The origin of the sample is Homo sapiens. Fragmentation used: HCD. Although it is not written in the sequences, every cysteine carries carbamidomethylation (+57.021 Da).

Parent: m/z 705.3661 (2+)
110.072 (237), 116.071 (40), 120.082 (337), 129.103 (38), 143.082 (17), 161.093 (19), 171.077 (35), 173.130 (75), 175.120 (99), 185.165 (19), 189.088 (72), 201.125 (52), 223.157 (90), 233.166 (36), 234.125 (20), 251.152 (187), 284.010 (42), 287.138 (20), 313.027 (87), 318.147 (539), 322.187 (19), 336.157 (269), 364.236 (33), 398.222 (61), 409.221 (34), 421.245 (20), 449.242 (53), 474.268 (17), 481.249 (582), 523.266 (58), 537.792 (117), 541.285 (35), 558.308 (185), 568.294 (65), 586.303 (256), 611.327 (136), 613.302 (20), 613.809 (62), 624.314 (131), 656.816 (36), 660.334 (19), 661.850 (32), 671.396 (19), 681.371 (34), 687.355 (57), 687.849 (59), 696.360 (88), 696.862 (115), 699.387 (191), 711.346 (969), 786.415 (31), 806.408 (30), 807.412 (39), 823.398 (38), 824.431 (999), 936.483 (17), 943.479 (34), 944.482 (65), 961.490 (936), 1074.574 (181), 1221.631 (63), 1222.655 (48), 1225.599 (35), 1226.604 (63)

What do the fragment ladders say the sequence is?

Precursor neutral mass is 1408.718 Da (m/z 705.3661, charge state 2+).

Reading from the C-terminal end, the y series starts at water plus a proton (19.018):
y1 175.120: +156.102 = R
y2 322.187: +147.067 = F
y3 409.221: +87.034 = S
y4 523.266: +114.045 = N
y5 624.314: +101.048 = T
y6 711.346: +87.032 = S
y7 824.431: +113.085 = L/I
y8 961.490: +137.059 = H
y9 1074.574: +113.084 = L/I
From the final y ion to the whole peptide (MH+): 335.15 = unidentified residues

b ions in order from the N-terminus, measured from a proton (1.007):
b2 189.088: +188.081 = a gap consistent with G + M, or S + T
b3 336.157: +147.069 = F
b4 449.242: +113.085 = L/I
b5 586.303: +137.061 = H
b6 699.387: +113.084 = L/I
b7 786.415: +87.028 = S

From these steps alone: <gap 188.081>FLHLSTNSFR. Leu and Ile weigh the same, so both are written L.

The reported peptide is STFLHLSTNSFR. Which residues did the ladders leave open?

188.081 = ST (calculated 188.080)
Whole peptide: calculated 1408.710 Da, measured 1408.718.

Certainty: confident
Peaks accounted for:
175.120 y1
322.187 y2
409.221 y3
523.266 y4
624.314 y5
711.346 y6
824.431 y7
961.490 y8
481.249 y8++
1074.574 y9
537.792 y9++
611.327 y10++
661.850 y11++
189.088 b2
336.157 b3
449.242 b4
586.303 b5
699.387 b6
786.415 b7
943.479 y8-H2O
171.077 b2-H2O
318.147 b3-H2O
568.294 b5-H2O
681.371 b6-H2O
161.093 a2
421.245 a4
558.308 a5
671.396 a6
696.360 p-H2O++
173.130 LS-CO internal
201.125 LS internal
223.157 LH-CO internal
251.152 LH internal
364.236 LHL internal
398.222 FLH internal
110.072 imm(H)
120.082 imm(F)
696.862 p-H2O++ 13C